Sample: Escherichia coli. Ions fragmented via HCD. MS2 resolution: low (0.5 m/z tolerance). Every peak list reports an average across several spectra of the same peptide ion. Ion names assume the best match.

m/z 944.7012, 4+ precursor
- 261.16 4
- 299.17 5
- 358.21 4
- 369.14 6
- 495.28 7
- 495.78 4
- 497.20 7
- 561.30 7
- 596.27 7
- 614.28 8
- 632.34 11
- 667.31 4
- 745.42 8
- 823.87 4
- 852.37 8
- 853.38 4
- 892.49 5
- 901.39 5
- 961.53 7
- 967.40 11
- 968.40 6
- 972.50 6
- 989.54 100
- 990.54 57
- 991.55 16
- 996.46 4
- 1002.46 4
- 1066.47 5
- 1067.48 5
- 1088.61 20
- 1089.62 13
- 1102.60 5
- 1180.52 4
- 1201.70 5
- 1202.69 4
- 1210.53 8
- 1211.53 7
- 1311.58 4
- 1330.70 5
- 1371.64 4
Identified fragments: 961.53 (y9), 1002.46 (b17(2+)), 1066.47 (b18(2+))
Best match: M(ox)FNRPNRN(deam)DVDDGVQDIQNDVNQLADSLESVLK
Confidence: long shot
Competing matches: M(ox)FNRPN(deam)RNDVDDGVQDIQNDVNQLADSLESVLK, long shot; M(ox)FN(deam)RPNRNDVDDGVQDIQNDVNQLADSLESVLK, long shot; M(ox)FNRPNRNDVDDGVQDIQNDVN(deam)QLADSLESVLK, long shot
Source protein: Uncharacterized protein YgaM (ygaM, P0ADQ7); Position in protein: 1-33